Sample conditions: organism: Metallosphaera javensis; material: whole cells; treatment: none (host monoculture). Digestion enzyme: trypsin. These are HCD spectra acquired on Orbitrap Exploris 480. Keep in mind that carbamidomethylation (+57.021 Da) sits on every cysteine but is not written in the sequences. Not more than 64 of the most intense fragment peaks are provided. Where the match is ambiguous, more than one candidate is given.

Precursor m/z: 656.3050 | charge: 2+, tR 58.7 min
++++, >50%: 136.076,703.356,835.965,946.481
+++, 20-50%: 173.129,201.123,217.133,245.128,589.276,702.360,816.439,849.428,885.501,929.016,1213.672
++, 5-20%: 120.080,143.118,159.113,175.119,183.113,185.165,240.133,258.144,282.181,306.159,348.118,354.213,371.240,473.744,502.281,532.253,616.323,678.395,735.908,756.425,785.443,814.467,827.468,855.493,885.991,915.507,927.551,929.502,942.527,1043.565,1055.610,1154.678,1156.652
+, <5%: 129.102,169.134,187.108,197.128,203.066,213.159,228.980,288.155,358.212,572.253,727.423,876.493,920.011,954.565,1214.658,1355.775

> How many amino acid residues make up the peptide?
The peptide is 11 residues long.

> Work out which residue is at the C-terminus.
R (arginine).

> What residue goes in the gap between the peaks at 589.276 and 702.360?
Taking the difference yields 113.084, in agreement with leucine or isoleucine (L/I), residue mass 113.084.

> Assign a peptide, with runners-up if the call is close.
#1 DSYPFLGPEMR: 0.99

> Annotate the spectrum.
immonium F	120.08
immonium Y	136.08
y1	175.12
b2	203.07
y2	306.16
b3-H2O	348.12
internal-PFL	358.21
y8^2	473.74
y4	532.25
y5-NH3	572.25
y5	589.28
y6	702.36
y7	849.43
y8	946.48

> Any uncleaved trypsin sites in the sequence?
No site was missed.